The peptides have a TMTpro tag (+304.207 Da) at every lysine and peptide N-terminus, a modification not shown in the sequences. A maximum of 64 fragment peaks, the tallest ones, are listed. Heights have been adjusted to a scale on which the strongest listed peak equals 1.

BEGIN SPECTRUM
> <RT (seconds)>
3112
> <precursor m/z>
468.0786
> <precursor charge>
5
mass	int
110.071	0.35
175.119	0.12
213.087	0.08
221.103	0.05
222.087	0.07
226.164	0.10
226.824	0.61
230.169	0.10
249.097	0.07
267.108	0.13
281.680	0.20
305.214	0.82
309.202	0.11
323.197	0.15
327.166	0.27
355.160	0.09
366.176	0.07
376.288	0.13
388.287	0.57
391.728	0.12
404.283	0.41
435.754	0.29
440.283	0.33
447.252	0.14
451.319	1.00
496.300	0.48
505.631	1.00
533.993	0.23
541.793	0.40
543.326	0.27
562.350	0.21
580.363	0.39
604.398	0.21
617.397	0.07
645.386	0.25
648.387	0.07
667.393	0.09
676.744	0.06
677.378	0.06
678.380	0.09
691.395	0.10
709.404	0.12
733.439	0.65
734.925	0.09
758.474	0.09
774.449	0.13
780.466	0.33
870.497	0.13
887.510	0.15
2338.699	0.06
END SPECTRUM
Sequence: VTVEHPDKLEEK, probability 99%
Calculated mass: 2335.3569 Da; Precursor mass error: -0.1 ppm; Explained intensity: 63%; Bonds covered: 9 of 11; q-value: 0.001; Protein match: Maltose/maltodextrin-binding periplasmic protein (malE, P0AEX9); Position in protein: 61-72; Protein's organism: Escherichia coli; Precursor neutral mass: 2335.357 Da
Identified fragments: [(451.319, "y1"), (505.631, "b8^3+"), (305.214, "intact tag"), (733.439, "b4"), (404.283, "b1"), (541.793, "b7^2+"), (580.363, "y2"), (110.071, "immonium H"), (435.754, "b5^2+"), (543.326, "b9^3+"), (645.386, "PDK internal"), (562.350, "y2-H2O"), (604.398, "b3"), (281.680, "y2-H2O^2+"), (887.510, "PDKLE internal"), (870.497, "b5"), (267.108, "EH internal"), (376.288, "a1"), (709.404, "y3"), (691.395, "y3-H2O"), (226.164, "y1^2+"), (758.474, "PDKL internal"), (213.087, "PD internal"), (249.097, "EH-H2O internal"), (366.176, "VEH internal")]

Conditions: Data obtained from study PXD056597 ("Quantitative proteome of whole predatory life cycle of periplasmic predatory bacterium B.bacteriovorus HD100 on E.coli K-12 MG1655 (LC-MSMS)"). This one is from Bdellovibrio bacteriovorus HD100. Recorded for this sample: strain: HD100 and K-12 MG1655; material: cell pellet; genotype: wild type; medium: Ca/HEPES buffer. Cleavage enzyme: trypsin. Recorded on Orbitrap Fusion Lumos.